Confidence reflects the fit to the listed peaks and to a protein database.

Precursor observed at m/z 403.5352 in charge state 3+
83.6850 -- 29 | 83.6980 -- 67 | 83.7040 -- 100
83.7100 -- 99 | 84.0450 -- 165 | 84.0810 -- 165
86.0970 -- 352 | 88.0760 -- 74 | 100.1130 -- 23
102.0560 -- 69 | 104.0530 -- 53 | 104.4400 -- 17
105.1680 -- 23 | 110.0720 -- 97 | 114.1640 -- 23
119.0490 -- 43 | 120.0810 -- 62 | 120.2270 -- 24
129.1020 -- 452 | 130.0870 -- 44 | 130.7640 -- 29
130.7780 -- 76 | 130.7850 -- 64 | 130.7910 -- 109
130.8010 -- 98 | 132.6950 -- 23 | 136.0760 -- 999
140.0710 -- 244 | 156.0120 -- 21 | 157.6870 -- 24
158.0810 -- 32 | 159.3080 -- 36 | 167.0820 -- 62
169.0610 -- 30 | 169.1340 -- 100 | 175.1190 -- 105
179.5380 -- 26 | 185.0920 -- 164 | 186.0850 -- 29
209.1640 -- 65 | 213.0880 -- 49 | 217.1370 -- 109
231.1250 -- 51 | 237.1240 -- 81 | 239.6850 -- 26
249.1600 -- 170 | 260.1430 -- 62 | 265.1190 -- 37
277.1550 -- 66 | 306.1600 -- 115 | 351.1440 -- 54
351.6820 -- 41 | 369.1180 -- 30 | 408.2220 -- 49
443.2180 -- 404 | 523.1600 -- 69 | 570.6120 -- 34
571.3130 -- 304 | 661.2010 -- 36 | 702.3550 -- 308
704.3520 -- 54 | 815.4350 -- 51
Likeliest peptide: ETYLMKHMR
ID confidence: 0.99
Other possibilities: -
Modifications: none
Elemental formula: C52H85N15O14S2
Intensity explained: 57%
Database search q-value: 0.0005
Species: Homo sapiens
Observed mass: 1207.584 Da
Order taken from the database: E1-Y3
Assignments: 175.1190 (y1), 306.1600 (y2), 443.2180 (y3), 571.3130 (y4), 702.3550 (y5), 351.6820 (y5 2+), 815.4350 (y6), 408.2220 (y6 2+), 213.0880 (b2-H2O), 102.0560 (a1), 237.1240 (internal TY-CO), 249.1600 (internal YL-CO), 260.1430 (internal MK), 265.1190 (internal TY), 277.1550 (internal YL), 84.0450 (immonium E-H2O), 84.0810 (immonium K-NH3), 86.0970 (immonium L/I), 104.0530 (immonium M), 110.0720 (immonium H), 136.0760 (immonium Y)

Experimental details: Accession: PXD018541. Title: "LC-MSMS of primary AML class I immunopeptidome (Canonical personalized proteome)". Species: Homo sapiens. Experimental condition: material: leukemic blasts; clinical group: acute myeloid leukemia; extract: MHC class I peptides. The peptides were not produced by a protease digestion step. The experiment used Q Exactive HF as its mass spectrometer.